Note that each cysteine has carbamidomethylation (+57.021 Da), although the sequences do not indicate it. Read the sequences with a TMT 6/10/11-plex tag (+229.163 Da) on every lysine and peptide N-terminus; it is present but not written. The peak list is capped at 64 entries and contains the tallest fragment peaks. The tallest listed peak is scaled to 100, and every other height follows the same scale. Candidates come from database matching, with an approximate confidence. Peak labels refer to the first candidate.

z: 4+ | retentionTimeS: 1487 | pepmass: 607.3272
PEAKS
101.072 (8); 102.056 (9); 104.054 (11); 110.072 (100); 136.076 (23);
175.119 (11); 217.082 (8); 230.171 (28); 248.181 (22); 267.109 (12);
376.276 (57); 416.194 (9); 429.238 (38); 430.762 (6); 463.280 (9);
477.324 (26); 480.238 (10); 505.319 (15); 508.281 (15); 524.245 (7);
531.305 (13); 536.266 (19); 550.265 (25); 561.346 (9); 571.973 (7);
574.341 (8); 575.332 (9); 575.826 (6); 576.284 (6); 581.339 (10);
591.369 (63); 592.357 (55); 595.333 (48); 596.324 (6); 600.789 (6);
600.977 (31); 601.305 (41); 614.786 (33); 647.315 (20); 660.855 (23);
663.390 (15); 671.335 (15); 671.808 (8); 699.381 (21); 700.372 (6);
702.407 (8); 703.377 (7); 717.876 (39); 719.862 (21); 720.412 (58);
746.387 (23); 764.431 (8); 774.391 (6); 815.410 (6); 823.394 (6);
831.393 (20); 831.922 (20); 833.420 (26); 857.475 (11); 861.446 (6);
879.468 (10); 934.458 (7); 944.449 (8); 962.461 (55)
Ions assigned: 376.28 y1 +K, 505.32 y2 +E, 592.36 y3 +S, 663.39 y4 +A, 764.43 y5 +T, 879.47 y6 +D, 430.76 b4 2+, 531.31 b6 2+ +SN, 595.33 b7 2+ +Q, 660.86 b8 2+ +M, 717.88 b9 2+ +N, 831.92 b11 2+ +LD, 574.34 y3-H2O, 575.33 y3-NH3, 861.45 y6-H2O, 101.07 Imm-Q, 102.06 Imm-E, 104.05 Imm-M, 230.17 whole tag
Candidates:
  SKGESNQMNLDTASEK: 0.99
Precursor error: +2.9 ppm
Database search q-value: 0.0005
Organism: Rattus norvegicus
Probably mixed in: WCAVSEHENTK (3+, m/z 606.98): 477.32 y2, 576.28 b2, 591.37 y3, 647.32 b3, 720.41 y4, 746.39 b4, 833.42 b5, 857.48 y5, 962.46 b6

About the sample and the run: Species of origin: Rattus norvegicus. Sample details: material: adenohypophysis; multiplexed conditions: negative control and GnRH (gonadorelin) treated. Proteolytic enzyme: trypsin. The fragmentation method was HCD, and the measurements were made on Q Exactive HF.